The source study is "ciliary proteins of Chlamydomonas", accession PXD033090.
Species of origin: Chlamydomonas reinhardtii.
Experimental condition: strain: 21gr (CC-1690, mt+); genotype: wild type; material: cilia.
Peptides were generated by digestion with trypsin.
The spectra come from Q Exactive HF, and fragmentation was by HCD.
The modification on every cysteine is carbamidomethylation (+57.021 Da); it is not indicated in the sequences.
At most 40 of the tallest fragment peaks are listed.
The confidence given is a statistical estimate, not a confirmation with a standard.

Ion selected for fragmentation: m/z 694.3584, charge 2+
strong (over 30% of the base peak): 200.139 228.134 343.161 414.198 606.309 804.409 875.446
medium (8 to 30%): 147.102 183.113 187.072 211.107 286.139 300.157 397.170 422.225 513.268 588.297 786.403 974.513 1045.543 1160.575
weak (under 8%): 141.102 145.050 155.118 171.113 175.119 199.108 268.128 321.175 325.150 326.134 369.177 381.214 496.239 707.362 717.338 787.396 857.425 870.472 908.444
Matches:
1) NLDAVAPTPSTSSK: confident
Modified residues: none; Chemical formula: C58H98N16O23; Calculated mass: 1386.6991 Da; Intensity explained: 88%; Cleavages seen: 9 of 13; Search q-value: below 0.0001; Organism: Chlamydomonas reinhardtii; Order not shown by the fragments: N1-L2, P9-S10, S12-K14
Annotation: AV internal 171.113; DA internal 187.072; PT internal 199.108; a2 200.139; b2-NH3 211.107; b2 228.134; DAV internal 286.139; LDA internal 300.157; y3 321.175; b3-H2O 325.150; b3-NH3 326.134; b3 343.161; b4-NH3 397.170; b4 414.198; y4 422.225; b5-NH3 496.239; b5 513.268; y6-H2O 588.297; y6 606.309; y7 707.362; y8-H2O 786.403; y8 804.409; y9-H2O 857.425; y9 875.446; y10 974.513; y11 1045.543; y12 1160.575